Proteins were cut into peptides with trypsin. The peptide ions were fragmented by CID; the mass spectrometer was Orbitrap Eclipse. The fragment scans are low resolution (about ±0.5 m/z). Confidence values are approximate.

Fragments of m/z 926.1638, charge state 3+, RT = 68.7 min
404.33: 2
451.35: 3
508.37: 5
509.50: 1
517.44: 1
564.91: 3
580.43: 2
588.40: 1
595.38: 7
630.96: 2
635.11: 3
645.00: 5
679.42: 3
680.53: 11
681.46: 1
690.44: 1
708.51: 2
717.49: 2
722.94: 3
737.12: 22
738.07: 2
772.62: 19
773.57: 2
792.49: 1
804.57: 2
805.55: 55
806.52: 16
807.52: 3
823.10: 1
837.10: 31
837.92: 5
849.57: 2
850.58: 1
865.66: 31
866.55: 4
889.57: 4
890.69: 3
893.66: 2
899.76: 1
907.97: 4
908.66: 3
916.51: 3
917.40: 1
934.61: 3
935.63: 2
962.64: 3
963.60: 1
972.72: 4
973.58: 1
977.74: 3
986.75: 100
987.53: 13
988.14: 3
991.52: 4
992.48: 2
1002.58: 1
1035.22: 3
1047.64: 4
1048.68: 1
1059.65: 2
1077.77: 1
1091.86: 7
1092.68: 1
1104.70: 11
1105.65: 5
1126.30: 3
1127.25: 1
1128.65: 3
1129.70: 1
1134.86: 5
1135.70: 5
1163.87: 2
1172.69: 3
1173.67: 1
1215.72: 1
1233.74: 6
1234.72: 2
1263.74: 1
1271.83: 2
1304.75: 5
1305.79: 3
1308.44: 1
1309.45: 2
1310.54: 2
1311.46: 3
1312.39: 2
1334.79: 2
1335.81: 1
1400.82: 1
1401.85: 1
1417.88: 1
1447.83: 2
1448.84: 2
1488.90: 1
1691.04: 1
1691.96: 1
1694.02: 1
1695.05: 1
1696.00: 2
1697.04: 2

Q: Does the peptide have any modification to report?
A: Yes. What should be reported: a TMTpro tag on the N-terminus, carbamidomethylation on C9 and a TMTpro tag on K21.

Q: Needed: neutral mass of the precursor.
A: Applying (m/z − 1.00728) × 3 yields 2775.470 Da.

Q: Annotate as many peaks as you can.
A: 451.35 [y(1)], 508.37 [y(2)], 595.38 [y(3)], 708.51 [y(4)], 805.55 [y(5)], 934.61 [y(6)], 1047.64 [y(7)], 1104.70 [y(8)], 1233.74 [y(9)], 1304.75 [y(10)], 1417.88 [y(11)], 1488.90 [y(12)], 893.66 [y(14)²⁺], 991.52 [b(7)], 1128.65 [b(8)], 564.91 [b(8)²⁺], 680.53 [b(10)²⁺], 737.12 [b(11)²⁺], 772.62 [b(12)²⁺], 837.10 [b(13)²⁺], 865.66 [b(14)²⁺], 986.75 [b(16)²⁺], 916.51 [y(6)-H2O], 509.50 [y(2) iso1], 806.52 [y(5) iso1], 917.40 [y(6)-H2O iso1], 935.63 [y(6) iso1], 992.48 [b(7) iso1], 1048.68 [y(7) iso1], 1105.65 [y(8) iso1], 1129.70 [b(8) iso1], 1234.72 [y(9) iso1], 1305.79 [y(10) iso1]

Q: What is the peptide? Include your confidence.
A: (+304.21)-EGAQTSLHC(+57.02)ALAEGLEPLSGK(+304.21), probability 99%

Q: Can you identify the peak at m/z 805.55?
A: mz=805.55; ion=y(5); description=the last 5 residues (PLSGK), charge 1+

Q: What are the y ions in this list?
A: y1, y2, y3, y4, y5, y6, y7, y8, y9, y10, y11, y12 and y14.